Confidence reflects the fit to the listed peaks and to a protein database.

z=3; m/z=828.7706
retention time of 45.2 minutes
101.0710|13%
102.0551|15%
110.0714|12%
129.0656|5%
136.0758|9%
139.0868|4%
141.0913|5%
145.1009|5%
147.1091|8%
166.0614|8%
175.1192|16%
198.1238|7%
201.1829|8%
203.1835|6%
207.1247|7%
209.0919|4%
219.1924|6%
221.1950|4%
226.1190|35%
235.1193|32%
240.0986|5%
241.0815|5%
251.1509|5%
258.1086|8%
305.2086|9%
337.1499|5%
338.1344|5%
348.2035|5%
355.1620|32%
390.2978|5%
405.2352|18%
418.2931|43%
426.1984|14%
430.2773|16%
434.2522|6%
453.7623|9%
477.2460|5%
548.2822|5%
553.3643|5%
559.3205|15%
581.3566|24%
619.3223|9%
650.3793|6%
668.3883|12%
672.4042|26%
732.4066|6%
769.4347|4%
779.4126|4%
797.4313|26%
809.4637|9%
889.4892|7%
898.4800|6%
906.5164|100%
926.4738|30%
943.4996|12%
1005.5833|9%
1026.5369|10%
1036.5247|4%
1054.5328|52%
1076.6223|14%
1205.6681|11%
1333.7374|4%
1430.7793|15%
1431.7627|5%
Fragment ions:
175.1192: y_1 +R
430.2773: y_4 +AAL
559.3205: y_5 +E
672.4042: y_6 +L
809.4637: y_7 +H
405.2352: y_7^2
906.5164: y_8 +P
453.7623: y_8^2
1005.5833: y_9 +V
1076.6223: y_10 +A
1205.6681: y_11 +E
1430.7793: y_13 +PQ
418.2931: b_1 +(+304.21)-L
581.3566: b_2 +Y
668.3883: b_3 +S
797.4313: b_4 +E
926.4738: b_5 +E
1054.5328: b_6 +Q
889.4892: y_8-NH3
650.3793: b_3-H2O
1036.5247: b_6-H2O
390.2978: a_1
553.3643: a_2
769.4347: a_4
898.4800: a_5
1026.5369: a_6
198.1238: internal QP-CO
207.1247: internal PH-CO
226.1190: internal QP
235.1193: internal PH
240.0986: internal EQ-H2O
251.1509: internal HL
258.1086: internal EQ
337.1499: internal EQP-H2O
348.2035: internal PHL
355.1620: internal EQP
426.1984: internal PQEA
477.2460: internal PHLE
548.2822: internal PHLEA
619.3223: internal PHLEAA
101.0710: Imm-Q
102.0551: Imm-E
110.0714: Imm-H
136.0758: Imm-Y
Putative peptide: (+304.21)-LYSEEQPQEAVPHLEAALR, probability 99%
Monoisotopic mass: 2483.2963 Da
Mass error: -2.5 ppm
Share of listed intensity explained: 86%
Measured neutral mass: 2483.290 Da
Residues whose order the peaks leave open: P7-Q8, A16-L18

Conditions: In terms of species, the sample is from Capra hircus. Protein digestion was performed with trypsin. Instrument for these spectra: Q Exactive HF.